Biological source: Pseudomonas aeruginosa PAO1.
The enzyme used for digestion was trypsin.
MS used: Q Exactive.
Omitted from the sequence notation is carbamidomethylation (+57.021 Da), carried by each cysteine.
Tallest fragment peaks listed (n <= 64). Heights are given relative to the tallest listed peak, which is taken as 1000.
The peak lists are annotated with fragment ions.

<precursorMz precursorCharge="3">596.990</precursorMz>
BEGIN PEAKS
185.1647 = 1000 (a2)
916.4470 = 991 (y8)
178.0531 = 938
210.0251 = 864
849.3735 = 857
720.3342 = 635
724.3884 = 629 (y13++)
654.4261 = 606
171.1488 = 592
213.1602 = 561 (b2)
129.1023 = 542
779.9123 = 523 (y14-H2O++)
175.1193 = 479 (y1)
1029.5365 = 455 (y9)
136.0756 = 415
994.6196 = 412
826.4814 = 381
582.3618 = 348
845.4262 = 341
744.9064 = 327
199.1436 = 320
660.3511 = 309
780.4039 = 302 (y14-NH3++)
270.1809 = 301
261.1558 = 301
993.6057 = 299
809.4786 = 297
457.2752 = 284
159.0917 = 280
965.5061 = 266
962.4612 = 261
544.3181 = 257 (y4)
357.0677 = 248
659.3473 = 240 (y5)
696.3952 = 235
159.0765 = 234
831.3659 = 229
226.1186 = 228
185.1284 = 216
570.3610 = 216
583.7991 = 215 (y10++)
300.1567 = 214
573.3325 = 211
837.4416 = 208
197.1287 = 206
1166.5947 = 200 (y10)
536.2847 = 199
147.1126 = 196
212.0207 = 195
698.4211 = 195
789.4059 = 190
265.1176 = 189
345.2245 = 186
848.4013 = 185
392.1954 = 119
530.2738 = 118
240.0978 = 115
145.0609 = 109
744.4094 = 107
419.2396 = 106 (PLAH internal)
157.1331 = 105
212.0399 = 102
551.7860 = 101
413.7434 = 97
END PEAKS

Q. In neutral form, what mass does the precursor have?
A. By the relation M = (m/z − 1.00728) × 3, M is 1787.948 Da.

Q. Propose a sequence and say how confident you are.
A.
#1 VLEPLAHIAADDQQLR (0.99)
Probably co-isolated: TNKIIQQIEAEQMNK (3+), giving y1 147.1126, y2 261.1558, y3 392.1954, b4 457.2752, b5 570.3610, b6 698.4211, y6 720.3342, b7 826.4814, y7 849.3735, y8 962.4612